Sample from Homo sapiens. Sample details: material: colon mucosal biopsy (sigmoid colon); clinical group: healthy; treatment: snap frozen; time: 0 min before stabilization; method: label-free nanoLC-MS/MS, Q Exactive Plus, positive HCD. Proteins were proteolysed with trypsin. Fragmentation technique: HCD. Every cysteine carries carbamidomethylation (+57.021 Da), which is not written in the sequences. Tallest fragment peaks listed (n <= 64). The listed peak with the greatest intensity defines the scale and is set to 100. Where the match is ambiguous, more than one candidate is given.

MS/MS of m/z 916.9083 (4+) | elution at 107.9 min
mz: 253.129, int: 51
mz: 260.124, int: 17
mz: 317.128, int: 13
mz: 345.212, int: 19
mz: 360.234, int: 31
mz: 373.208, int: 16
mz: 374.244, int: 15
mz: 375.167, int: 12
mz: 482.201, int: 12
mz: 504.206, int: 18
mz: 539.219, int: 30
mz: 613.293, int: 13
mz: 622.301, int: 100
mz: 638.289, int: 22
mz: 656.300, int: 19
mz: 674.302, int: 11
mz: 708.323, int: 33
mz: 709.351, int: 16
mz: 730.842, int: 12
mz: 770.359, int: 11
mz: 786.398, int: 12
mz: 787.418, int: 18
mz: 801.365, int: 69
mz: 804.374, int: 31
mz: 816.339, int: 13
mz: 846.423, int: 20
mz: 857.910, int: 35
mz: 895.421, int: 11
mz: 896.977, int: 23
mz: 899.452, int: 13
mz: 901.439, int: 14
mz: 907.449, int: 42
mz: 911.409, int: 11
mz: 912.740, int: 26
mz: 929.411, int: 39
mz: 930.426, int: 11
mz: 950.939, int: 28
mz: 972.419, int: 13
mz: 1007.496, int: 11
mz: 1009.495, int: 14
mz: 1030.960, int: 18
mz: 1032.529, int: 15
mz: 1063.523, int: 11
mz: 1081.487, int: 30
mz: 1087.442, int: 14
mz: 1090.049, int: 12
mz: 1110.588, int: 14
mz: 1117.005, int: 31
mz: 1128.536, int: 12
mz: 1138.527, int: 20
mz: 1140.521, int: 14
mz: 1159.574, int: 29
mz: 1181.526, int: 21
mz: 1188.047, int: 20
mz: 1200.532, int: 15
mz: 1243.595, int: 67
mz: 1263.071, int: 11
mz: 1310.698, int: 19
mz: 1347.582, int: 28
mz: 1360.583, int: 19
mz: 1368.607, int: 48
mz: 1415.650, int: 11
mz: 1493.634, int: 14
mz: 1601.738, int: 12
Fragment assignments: [(360.234, "y3"), (709.351, "y6"), (846.423, "y7"), (1009.495, "y8"), (1243.595, "y10"), (622.301, "y10^2"), (1415.650, "y12"), (708.323, "y12^2"), (1601.738, "y13"), (801.365, "y13^2"), (857.910, "y14^2"), (950.939, "y15^2"), (1030.960, "y16^2"), (1081.487, "y17^2"), (1117.005, "y18^2"), (1181.526, "y19^2"), (1263.071, "y20^2"), (1368.607, "y22^2"), (912.740, "y22^3"), (656.300, "b7"), (816.339, "b8"), (929.411, "b9"), (1140.521, "b11"), (1128.536, "y9-18"), (613.293, "y10-18^2"), (482.201, "b5-18"), (539.219, "b6-18"), (638.289, "b7-18"), (911.409, "b9-18"), (317.128, "internal GVC"), (375.167, "internal PNY"), (504.206, "internal PNYE")]
Possible sequences:
1. EQGGQGVCLPNYEATCWLWGDPHYHSFDGRK (very strong, 99%)
Chemical formula: C162H226N46O49S2; Precursor error: -0.2 ppm; Bonds covered: 17 of 30; Precursor neutral mass: 3663.604 Da